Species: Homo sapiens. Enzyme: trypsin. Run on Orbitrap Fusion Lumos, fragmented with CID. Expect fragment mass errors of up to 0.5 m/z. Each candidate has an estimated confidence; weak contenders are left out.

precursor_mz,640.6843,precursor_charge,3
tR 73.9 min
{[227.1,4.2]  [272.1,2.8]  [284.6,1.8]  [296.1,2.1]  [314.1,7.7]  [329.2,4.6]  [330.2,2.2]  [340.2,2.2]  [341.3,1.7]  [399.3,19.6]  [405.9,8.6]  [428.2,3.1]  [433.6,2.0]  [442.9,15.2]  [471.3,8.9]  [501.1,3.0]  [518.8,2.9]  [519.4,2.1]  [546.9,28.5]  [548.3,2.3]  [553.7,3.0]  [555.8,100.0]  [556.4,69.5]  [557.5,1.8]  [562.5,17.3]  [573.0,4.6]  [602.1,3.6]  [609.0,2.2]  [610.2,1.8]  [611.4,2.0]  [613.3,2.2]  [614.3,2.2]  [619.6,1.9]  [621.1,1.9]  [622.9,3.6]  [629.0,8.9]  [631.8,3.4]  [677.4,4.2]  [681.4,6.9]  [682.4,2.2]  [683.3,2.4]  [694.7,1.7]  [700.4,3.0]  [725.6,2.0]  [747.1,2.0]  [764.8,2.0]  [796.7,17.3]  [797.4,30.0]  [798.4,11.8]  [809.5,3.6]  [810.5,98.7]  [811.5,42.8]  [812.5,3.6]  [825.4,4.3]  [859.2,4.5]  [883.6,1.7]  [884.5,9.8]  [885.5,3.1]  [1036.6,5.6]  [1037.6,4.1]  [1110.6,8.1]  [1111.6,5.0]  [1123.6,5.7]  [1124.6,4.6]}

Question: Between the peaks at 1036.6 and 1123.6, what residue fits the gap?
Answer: Observed 87.0, residue mass 87.0, matched to serine (S).

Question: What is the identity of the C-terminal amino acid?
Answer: Arginine, symbol R.

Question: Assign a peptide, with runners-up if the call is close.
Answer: (+229.16)-QLPLEPESPSGQVGPR
Chance of being right: 0.99

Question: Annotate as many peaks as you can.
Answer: y11^2 555.8, b5 810.5, y5 556.4, b5 13C 811.5, y8 797.4, y11-H2O^2 546.9, y8^2 399.3, b8^2 562.5, b13^2 796.7, y9^2 442.9, y8 13C 798.4, y9 884.5, b2 471.3, b5^2 405.9, y11 1110.6, b4 681.4, b8 1123.6, b7 1036.6, y11 13C 1111.6, y3 329.2, b8 13C 1124.6, b7 13C 1037.6, y4 428.2, y9 13C 885.5, y7 700.4, y2 272.1, y6 613.3, y5 13C 557.5

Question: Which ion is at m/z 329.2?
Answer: mz=329.2; ion=y3; description=the last 3 residues (GPR), charge 1+

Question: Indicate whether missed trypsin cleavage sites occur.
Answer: There are none.

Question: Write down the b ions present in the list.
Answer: b2, b4, b5, b7, b8 and b13.